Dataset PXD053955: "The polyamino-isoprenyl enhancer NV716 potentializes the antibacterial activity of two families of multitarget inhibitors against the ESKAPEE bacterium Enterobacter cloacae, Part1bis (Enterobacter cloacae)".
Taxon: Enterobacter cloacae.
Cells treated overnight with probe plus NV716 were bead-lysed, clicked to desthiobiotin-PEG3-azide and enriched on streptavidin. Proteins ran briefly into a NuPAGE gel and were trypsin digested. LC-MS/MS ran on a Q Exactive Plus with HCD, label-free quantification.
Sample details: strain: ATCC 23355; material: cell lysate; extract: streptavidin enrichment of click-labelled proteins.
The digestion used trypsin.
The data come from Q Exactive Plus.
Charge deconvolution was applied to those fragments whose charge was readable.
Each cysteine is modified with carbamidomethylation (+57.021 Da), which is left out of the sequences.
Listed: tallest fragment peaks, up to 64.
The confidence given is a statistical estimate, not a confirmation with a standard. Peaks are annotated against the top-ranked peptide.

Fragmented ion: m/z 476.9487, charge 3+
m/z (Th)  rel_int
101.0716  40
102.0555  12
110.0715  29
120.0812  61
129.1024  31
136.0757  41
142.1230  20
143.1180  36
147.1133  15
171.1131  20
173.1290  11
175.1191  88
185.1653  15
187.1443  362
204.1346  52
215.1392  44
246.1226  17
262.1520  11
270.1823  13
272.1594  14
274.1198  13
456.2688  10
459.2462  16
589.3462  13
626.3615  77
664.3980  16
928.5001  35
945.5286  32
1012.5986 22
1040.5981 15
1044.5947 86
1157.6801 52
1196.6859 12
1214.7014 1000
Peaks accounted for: 175.12: y1 +R, 626.36: y6, 945.53: y8 +YR, 1157.68: y10 +LV, 1214.70: y11 +G, 664.40: y12++ +I, 215.14: b2 +TI, 272.16: b3 +G, 928.50: y8-NH3, 1196.69: y11-H2O, 187.14: a2, 143.12: int. IG-CO, 171.11: int. IG, 270.18: int. GLV, 136.08: Y immonium
Best candidate: TIGLVYRPGSPLR, 99%
PTMs: none; Chemical formula: C65H109N19O17; Calculated monoisotopic mass: 1427.8249 Da; Mass error: -0.4 ppm; Bond coverage: 6 of 12; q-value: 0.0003